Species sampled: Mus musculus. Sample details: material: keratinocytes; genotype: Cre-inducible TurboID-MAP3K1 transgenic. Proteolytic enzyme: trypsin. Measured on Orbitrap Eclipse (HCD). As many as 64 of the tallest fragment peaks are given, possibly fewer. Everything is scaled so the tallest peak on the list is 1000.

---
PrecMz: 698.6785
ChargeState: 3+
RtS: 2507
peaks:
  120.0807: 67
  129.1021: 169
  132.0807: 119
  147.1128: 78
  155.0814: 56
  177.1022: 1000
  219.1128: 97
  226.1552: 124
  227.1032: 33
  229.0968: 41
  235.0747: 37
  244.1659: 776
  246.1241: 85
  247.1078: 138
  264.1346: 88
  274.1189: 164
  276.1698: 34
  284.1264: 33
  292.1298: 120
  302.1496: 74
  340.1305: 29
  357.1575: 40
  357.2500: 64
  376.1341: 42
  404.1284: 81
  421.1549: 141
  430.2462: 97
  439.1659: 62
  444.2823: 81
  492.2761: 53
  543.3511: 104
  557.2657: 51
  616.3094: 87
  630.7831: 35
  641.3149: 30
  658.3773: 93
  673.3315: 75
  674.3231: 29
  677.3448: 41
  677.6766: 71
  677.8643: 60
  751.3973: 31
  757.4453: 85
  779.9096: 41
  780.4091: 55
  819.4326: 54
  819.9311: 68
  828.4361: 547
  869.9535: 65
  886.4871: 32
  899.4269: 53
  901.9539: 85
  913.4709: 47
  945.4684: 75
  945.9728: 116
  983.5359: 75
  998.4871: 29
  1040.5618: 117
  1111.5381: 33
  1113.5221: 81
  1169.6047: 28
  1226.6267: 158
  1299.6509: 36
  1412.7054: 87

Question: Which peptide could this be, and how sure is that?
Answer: (+57.02)-FSM(+15.99)PGFKGEGPEVDVSLPK - 0.90

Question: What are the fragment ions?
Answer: 177.1022 = a1, 244.1659 = y2, 828.4361 = y16 2+, 129.1021 = y1-H2O, 274.1189 = b2-H2O, 1226.6267 = y12, 421.1549 = b3-H2O, 226.1552 = y2-H2O, 292.1298 = b2, 1040.5618 = y10, 945.9728 = y18 2+ iso1, 543.3511 = y5, 430.2462 = int PGFK, 658.3773 = y6, 264.1346 = a2, 616.3094 = int PGFKGE, 901.9539 = y17 2+, 757.4453 = y7, 444.2823 = y4, 147.1128 = y1, 983.5359 = y9, 945.4684 = y18 2+, 302.1496 = int PGF, 677.6766 = precursor-CH4SO 3+ iso1, 819.9311 = y16-H2O 2+ iso1, 120.0807 = F immonium, 869.9535 = y17-CH4SO 2+, 357.2500 = y3, 439.1659 = b3, 677.8643 = y13 2+, 155.0814 = int PG, 780.4091 = y15 2+ iso1, 819.4326 = y16-H2O 2+, 492.2761 = y9 2+, 913.4709 = y18-CH4SO 2+, 677.3448 = precursor-CH4SO 3+, 779.9096 = y15 2+, 235.0747 = int SM(+15.99), 276.1698 = int FK, 227.1032 = int PE, 284.1264 = int EGP, 886.4871 = y8, 751.3973 = y14 2+, 1169.6047 = y11